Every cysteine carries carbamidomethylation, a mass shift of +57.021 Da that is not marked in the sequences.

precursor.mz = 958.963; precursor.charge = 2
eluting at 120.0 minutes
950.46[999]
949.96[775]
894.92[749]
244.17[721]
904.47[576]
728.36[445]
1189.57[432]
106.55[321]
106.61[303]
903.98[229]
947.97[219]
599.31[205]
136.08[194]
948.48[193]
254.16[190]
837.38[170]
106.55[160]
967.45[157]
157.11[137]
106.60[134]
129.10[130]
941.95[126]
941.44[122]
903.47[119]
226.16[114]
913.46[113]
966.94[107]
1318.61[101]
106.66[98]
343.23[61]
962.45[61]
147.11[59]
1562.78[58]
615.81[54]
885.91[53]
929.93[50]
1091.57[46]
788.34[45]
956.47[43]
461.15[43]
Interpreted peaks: no assignments
Matches: none found
Neutral mass: 1915.911 Da

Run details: Derived from Macaca mulatta. Sample conditions: material: cerebrospinal fluid. Protease used: trypsin. Instrument used: Q Exactive. Fragmentation used: HCD.